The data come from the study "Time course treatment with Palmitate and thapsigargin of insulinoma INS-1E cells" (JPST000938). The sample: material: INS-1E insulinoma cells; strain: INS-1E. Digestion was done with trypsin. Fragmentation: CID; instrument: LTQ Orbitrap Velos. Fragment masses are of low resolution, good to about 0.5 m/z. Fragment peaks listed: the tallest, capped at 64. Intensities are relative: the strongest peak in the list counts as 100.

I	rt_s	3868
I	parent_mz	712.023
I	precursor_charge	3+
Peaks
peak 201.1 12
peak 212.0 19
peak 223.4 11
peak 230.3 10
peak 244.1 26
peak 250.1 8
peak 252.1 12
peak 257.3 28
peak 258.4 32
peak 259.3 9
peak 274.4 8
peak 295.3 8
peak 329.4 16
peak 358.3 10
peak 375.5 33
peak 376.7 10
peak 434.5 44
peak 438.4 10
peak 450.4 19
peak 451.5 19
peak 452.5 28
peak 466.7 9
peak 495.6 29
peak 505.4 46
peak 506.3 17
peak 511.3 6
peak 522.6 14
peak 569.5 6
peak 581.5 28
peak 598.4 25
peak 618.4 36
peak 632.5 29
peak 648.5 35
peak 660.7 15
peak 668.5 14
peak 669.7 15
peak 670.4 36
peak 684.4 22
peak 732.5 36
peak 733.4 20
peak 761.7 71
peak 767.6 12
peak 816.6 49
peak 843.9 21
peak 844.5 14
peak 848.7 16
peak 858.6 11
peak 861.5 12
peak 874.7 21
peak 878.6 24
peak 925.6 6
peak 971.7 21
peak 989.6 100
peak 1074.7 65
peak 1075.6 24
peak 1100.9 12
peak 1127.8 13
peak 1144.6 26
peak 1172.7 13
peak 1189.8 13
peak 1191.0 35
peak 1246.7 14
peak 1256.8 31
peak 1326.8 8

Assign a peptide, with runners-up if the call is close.
- [iTRAQ8plex]-EAQAGLAEAQEDLEAER (prob. 98%)

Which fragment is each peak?
y3-NH3+ = 358.3, y3+ = 375.5, b1+ = 434.5, y8++ = 495.6, b2+ = 505.4, b2+ M+1 = 506.3, y6+ = 732.5, y6+ M+1 = 733.4, b5+ = 761.7, y7-NH3+ = 844.5, y7+ = 861.5, b6+ = 874.7, b16-H2O++ = 971.7, y8+ = 989.6, b8+ = 1074.7, b8+ M+1 = 1075.6, b9-H2O+ = 1127.8, y10-NH3+ = 1172.7

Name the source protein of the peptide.
Myosin heavy chain 14 (Myh14, A0A8I6A9A3, Rattus norvegicus), residues 1177 to 1193.

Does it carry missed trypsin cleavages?
Count: 0.

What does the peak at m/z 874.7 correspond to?
m/z 874.7 is b6+: the first 6 residues (EAQAGL), charge 1+.

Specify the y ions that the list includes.
y3, y6, y7 and y8.